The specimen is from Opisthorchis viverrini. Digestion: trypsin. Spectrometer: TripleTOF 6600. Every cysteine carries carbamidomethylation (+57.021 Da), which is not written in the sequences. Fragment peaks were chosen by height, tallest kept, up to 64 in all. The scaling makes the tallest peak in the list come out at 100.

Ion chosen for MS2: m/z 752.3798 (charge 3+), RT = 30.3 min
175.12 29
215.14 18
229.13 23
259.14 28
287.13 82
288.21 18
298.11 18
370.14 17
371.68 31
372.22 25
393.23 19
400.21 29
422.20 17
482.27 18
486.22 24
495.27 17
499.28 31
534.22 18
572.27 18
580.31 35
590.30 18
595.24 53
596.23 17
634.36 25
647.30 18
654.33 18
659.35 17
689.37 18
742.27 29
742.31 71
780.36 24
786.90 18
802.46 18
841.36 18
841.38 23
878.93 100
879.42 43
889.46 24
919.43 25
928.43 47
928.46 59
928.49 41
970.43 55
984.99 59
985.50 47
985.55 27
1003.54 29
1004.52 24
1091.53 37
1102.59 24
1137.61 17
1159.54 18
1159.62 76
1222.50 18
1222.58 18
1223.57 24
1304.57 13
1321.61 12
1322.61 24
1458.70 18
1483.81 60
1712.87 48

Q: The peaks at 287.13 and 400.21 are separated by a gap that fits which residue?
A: The interval measures 113.08 and matches leucine or isoleucine (L/I), residue mass 113.08.

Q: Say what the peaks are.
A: 175.12 y1, 259.14 a3, 287.13 b3, 288.21 y2, 372.22 a4, 400.21 b4, 482.27 b5-17, 499.28 b5, 659.35 y5, 878.93 y15^2, 919.43 y7, 928.46 y16^2, 984.99 y17^2, 1091.53 y9, 1304.57 y11-17, 1321.61 y11, 1458.70 y12

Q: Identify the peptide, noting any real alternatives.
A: TGQIVGQLHVMATEMNQEIR
Probability: 0.99
Other candidates: none

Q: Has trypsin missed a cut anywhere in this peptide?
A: None.

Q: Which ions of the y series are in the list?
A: y1, y2, y5, y7, y9, y11, y12, y15, y16 and y17.

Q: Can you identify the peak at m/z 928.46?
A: m/z 928.46 corresponds to y16^2, i.e. the last 16 residues (VGQLHVMATEMNQEIR), charge 2+.

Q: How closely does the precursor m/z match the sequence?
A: Calculation gives m/z 752.3806, hence an error of -1.0 ppm.